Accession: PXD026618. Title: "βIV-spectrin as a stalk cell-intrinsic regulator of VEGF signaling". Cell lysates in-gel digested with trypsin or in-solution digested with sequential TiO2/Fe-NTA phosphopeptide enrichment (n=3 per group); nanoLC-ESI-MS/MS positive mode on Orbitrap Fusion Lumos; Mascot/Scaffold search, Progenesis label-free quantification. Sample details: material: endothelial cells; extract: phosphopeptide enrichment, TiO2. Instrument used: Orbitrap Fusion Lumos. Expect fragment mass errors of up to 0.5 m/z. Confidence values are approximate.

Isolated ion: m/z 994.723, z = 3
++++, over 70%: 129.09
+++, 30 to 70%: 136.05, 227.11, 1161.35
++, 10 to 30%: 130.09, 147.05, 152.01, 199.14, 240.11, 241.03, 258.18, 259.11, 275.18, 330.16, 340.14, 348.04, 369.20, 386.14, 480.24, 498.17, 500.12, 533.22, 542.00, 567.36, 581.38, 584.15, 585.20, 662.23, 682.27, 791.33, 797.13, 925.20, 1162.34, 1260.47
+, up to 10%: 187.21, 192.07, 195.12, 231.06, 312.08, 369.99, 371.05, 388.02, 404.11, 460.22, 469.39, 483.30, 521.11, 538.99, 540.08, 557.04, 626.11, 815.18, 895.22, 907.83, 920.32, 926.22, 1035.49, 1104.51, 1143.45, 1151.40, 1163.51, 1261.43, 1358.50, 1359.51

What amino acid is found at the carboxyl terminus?
K = lysine.

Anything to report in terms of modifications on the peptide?
Yes. To report: phosphorylation on S5 and phosphorylation on S16.

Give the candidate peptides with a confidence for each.
EEKES[Phospho]DDKPEIEDVGS[Phospho]DEEEEEKK [0.99]

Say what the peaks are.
{"129.09": "y1-H2O", "147.05": "y1", "231.06": "a2", "275.18": "y2", "369.20": "b3-H2O", "386.14": "y3-H2O", "404.11": "y3", "533.22": "y4", "581.38": "y10-H3PO4++", "662.23": "y5", "791.33": "y6", "815.18": "b7-H3PO4", "895.22": "b7-H2O", "920.32": "y7", "925.20": "b16-H3PO4++", "1104.51": "y9-H3PO4", "1161.35": "b19++ or y10-H3PO4", "1260.47": "y11-H3PO4", "1261.43": "y11-H3PO4 isotope", "1358.50": "y11", "1359.51": "y11 isotope"}

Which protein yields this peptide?
Heat shock protein HSP 90-alpha (Hsp90aa1, P07901), residues 248 to 271.

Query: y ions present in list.
y1, y2, y3, y4, y5, y6, y7 and y11.

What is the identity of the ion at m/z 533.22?
The ion y4 accounts for m/z 533.22: the last 4 residues (EEKK), charge 1+.